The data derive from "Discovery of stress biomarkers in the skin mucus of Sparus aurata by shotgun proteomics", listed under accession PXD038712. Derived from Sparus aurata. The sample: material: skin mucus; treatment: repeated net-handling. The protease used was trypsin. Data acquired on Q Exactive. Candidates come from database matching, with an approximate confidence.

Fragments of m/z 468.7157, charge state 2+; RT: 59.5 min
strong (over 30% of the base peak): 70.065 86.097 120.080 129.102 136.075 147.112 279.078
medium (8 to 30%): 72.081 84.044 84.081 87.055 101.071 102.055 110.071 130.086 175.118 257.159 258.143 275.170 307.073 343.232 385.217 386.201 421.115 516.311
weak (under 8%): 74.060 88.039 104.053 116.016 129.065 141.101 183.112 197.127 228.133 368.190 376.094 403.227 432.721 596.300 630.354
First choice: C(pyrocam)YNLQQK
Confidence: 0.75
Other contenders: anything else (prob. 0.25)
Observed mass: 935.417 Da
What each peak is: 84.044: Q-NH3 immonium, 84.081: K-NH3 immonium, 86.097: L/I immonium, 87.055: N immonium, 101.071: Q immonium, 116.016: a1+, 129.102: y1-H2O+, 130.086: y1-NH3+, 136.075: Y immonium, 147.112: y1+, 228.133: int. NL, 257.159: y2-H2O+, 258.143: y2-NH3+, 275.170: y2+, 279.078: a2+, 307.073: b2+, 385.217: y3-H2O+, 386.201: y3-NH3+, 403.227: y3+, 421.115: b3+, 516.311: y4+, 630.354: y5+